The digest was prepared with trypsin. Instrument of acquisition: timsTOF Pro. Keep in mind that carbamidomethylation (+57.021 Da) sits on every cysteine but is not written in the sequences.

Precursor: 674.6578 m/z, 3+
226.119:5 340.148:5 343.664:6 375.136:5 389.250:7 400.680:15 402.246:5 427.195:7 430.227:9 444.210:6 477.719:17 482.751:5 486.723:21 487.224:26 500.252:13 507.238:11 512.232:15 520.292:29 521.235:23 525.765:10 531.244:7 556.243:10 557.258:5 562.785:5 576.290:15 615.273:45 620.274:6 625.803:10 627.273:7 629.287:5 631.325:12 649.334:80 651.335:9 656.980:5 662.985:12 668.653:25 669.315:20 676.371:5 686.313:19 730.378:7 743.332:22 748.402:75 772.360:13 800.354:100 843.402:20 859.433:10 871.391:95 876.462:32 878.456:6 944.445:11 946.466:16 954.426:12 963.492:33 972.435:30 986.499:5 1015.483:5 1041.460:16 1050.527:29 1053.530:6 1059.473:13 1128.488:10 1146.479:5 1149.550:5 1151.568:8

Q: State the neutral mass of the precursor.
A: In daltons, 2020.952, from (m/z − 1.00728) × 3.

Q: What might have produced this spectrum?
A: DRLDDAGGATSSQVEMNKK
Confidence in the match: 0.99

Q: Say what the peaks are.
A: 375.136: int EMN, 389.250: y3, 400.680: b8++, 427.195: b9-H2O++, 444.210: int SQVE, 477.719: b10-H2O++, 486.723: b10++, 520.292: y4, 521.235: b11-H2O++, 525.765: y9++, 576.290: y10++, 615.273: b5, 631.325: y5-H2O, 649.334: y5, 668.653: p-H2O+++, 686.313: b6, 743.332: b7, 748.402: y6, 772.360: a8, 800.354: b8, 859.433: y7-NH3, 871.391: b9, 876.462: y7, 944.445: a10, 946.466: y8-NH3, 954.426: b10-H2O, 963.492: y8, 972.435: b10, 1041.460: b11-H2O, 1050.527: y9, 1059.473: b11, 1128.488: b12-H2O, 1151.568: y10